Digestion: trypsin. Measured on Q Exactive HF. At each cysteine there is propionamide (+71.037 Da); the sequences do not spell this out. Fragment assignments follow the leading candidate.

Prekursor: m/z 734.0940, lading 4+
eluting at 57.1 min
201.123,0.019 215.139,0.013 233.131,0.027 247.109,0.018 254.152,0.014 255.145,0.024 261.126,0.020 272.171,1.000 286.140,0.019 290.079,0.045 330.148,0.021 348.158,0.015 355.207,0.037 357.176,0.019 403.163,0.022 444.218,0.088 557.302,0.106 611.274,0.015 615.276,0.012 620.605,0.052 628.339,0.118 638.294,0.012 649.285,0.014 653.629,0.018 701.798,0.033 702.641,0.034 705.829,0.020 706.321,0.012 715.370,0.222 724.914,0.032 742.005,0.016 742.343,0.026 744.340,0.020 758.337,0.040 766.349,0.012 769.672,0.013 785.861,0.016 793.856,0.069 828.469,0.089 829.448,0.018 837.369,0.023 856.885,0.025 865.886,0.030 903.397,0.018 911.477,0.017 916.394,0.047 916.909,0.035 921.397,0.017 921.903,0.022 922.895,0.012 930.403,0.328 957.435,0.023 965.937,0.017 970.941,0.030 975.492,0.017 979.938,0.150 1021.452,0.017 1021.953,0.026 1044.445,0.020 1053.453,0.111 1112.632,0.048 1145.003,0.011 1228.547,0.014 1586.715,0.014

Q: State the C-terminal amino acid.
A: Arginine, symbol R.

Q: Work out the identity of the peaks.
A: 272.171 -> y(2) +PR; 444.218 -> y(4) +GD; 557.302 -> y(5) +L; 628.339 -> y(6) +A; 715.370 -> y(7) +S; 975.492 -> y(9) +M(+15.99)I; 290.079 -> b(2) +CD; 403.163 -> b(3) +L; 766.349 -> b(6) +SYL; 903.397 -> b(7) +H; 1228.547 -> b(10) +TSH; 701.798 -> b(11)++ +C; 758.337 -> b(12)++ +L; 1586.715 -> b(13) +A; 793.856 -> b(13)++; 837.369 -> b(14)++ +S; 865.886 -> b(15)++ +G; 930.403 -> b(16)++ +E; 620.605 -> b(16)+++; 979.938 -> b(17)++ +V; 653.629 -> b(17)+++; 1053.453 -> b(18)++ +M(+15.99); 702.641 -> b(18)+++; 255.145 -> y(2)-NH3; 856.885 -> b(15)-H2O++; 921.397 -> b(16)-H2O++; 970.941 -> b(17)-H2O++; 1044.445 -> b(18)-H2O++; 201.123 -> int(LS); 233.131 -> int(M(+15.99)I-CO); 247.109 -> int(VM(+15.99)); 261.126 -> int(M(+15.99)I); 286.140 -> int(GEV); 330.148 -> int(M(+15.99)IS-H2O); 348.158 -> int(M(+15.99)IS); 357.176 -> int(ALGD); 921.903 -> b(16)-H2O++ isotope

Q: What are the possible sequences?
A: CDLSYLHTSHCLASGEVM(+15.99)ISALGDPR
P(correct): 99%

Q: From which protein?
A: Methanethiol oxidase (SELENBP1, Q2KJ32), residues 131 to 156.

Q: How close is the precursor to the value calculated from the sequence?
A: The error is -1.7 ppm, given a calculated m/z of 734.0952.

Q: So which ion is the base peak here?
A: The ion at m/z 272.171 is y(2), corresponding to the last 2 residues (PR), charge 1+.